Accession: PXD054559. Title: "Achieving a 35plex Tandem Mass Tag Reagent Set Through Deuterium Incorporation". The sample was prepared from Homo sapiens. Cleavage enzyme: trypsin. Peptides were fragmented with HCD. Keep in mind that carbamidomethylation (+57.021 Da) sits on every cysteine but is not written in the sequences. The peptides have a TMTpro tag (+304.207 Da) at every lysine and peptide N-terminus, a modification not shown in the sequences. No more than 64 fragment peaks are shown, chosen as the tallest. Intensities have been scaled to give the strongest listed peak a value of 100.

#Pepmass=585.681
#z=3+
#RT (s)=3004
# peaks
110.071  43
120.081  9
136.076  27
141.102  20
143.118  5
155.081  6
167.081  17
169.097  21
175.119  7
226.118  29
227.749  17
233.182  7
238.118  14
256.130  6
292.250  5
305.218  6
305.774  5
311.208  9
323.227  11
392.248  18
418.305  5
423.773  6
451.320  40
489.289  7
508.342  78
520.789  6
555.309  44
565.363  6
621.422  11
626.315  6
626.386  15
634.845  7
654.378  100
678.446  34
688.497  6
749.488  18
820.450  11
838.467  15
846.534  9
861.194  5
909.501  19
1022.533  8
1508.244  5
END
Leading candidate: SYVPSAPAGLGK
Match probability: 99%
Mods: only the fixed ones | Elemental formula: C68[13C]14H133N15[15N]4O22 | Calculated mass: 1754.0224 Da | Cleavages seen: 10 of 11 | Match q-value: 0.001 | Protein's organism: Homo sapiens | Precursor neutral mass: 1754.021 Da
Marked peaks:
ion	m/z
y1 +K	451.320
y2 +G	508.342
y3 +L	621.422
y4 +G	678.446
y5 +A	749.488
y6 +P	846.534
y6++	423.773
b1 +S	392.248
b2 +Y	555.309
b3 +V	654.378
b5 +PS	838.467
b6 +A	909.501
b5-H2O	820.450
a3	626.386
int(AP-CO)	141.102
int(AP)	169.097
int(PAG)	226.118
int(PSA-H2O)	238.118
int(PSA)	256.130
Imm-Y	136.076